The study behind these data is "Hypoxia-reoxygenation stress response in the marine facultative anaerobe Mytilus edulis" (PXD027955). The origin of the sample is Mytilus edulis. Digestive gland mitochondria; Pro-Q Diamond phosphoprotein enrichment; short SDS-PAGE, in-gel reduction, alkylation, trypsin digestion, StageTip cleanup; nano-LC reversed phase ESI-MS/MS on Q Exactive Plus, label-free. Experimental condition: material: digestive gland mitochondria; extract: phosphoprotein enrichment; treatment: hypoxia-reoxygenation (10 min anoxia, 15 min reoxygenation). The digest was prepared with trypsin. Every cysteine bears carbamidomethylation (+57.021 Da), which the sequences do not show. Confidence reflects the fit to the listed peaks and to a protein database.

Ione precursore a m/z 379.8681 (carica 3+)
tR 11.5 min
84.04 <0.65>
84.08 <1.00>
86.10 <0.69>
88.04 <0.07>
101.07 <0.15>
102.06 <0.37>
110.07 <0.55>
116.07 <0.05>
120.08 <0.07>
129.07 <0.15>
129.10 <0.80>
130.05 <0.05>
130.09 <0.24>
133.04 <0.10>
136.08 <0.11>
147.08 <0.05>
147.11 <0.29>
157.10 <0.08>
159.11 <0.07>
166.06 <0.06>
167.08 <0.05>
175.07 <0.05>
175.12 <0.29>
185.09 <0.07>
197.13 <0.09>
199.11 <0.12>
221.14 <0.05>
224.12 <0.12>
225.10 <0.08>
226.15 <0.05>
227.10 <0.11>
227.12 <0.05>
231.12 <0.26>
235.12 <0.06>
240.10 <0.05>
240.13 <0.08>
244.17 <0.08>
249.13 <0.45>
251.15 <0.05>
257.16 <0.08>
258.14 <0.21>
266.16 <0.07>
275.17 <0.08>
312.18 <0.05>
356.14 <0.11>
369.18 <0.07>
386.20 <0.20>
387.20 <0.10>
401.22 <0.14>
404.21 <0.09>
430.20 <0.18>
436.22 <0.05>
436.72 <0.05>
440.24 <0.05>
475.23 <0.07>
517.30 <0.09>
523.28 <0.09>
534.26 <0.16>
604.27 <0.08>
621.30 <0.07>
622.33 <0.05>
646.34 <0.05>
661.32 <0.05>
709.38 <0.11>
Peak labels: 147.11 [y1]; 275.17 [y2]; 404.21 [y3]; 517.30 [y4]; 646.34 [y5]; 436.72 [y7(2+)]; 266.16 [b2]; 621.30 [b5]; 129.10 [y1-H2O]; 130.09 [y1-NH3]; 257.16 [y2-H2O]; 258.14 [y2-NH3]; 386.20 [y3-H2O]; 249.13 [b2-NH3]; 475.23 [b4-NH3]; 604.27 [b5-NH3]; 356.14 [internal PEE]; 84.04 [immonium E-H2O]; 84.08 [immonium K-NH3]; 86.10 [immonium L/I]; 101.07 [immonium Q]; 102.06 [immonium E]; 110.07 [immonium H]
Candidate sequences:
#1 KHPEELEQK [almost certain, 99%]
Modifications: none; Elemental formula: C49H80N14O17; Intensity explained: 64%; Backbone bonds with an ion: 6 of 8; Protein match: Small ribosomal subunit protein mS39 (MEDL_55204, A0A8S3UPG8); Residues: 490-498; Taxon: Mytilus edulis; Neutral mass: 1136.582 Da; Order not fixed by the main ion series: K1-H2, P3-E4